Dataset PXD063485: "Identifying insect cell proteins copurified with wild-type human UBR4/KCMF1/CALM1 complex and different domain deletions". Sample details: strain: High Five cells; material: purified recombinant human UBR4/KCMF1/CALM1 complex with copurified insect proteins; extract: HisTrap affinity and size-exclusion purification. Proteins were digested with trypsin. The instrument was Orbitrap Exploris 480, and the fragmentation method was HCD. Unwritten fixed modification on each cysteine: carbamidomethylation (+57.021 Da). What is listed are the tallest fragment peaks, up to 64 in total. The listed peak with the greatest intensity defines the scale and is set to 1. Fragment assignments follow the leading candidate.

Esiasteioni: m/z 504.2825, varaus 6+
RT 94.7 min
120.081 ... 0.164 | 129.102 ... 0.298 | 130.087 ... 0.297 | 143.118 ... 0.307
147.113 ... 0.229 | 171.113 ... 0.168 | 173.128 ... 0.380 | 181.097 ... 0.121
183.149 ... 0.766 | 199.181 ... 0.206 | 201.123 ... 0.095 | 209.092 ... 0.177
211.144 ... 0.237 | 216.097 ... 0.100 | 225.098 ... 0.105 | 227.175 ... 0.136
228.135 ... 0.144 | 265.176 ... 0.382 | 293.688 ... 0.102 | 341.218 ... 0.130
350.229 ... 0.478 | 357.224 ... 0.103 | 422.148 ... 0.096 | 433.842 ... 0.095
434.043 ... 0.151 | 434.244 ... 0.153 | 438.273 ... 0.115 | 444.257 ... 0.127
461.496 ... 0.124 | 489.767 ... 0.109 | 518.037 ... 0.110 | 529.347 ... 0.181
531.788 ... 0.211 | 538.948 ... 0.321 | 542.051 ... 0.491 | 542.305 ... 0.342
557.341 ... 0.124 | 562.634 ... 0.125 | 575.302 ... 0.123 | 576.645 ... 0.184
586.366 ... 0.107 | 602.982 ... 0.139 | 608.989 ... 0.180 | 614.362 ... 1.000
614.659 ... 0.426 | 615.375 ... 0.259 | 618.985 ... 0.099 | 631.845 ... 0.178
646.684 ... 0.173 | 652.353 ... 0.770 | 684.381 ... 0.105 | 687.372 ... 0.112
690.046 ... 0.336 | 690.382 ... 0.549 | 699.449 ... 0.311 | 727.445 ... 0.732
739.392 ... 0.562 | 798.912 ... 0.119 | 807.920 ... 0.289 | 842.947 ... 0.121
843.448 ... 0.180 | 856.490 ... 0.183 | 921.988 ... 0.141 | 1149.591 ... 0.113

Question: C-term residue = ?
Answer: Lysine, symbol K.

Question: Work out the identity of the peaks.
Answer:
mz,ion
147.113,y1 +K
531.788,y9(2+)
1149.591,y10 +S
575.302,y10(2+)
631.845,y11(2+) +L
739.392,y13(2+) +SQ
807.920,y14(2+) +H
538.948,y14(3+)
576.645,y15(3+) +L
614.659,y16(3+) +N
652.353,y17(3+) +L
690.046,y18(3+) +L
201.123,b2 +SL
357.224,b3 +R
444.257,b4 +S
557.341,b5 +I
614.362,b6 +G
727.445,b7 +L
856.490,b8 +E
129.102,y1-H2O
130.087,y1-NH3
798.912,y14-H2O(2+)
173.128,a2
529.347,a5
586.366,a6
699.449,a7
143.118,internal-IG-CO
171.113,internal-IG
183.149,internal-PL-CO
199.181,internal-LL-CO
211.144,internal-PL
216.097,internal-SQ
225.098,internal-HS
227.175,internal-LL
228.135,internal-LN
341.218,internal-LLN
438.273,internal-PLLN
690.382,y18(3+) M+1

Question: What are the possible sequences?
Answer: SLRSIGLEPLLNLHSQLSHTVRAYSTK
P(correct): 99%
Not ruled out: nothing close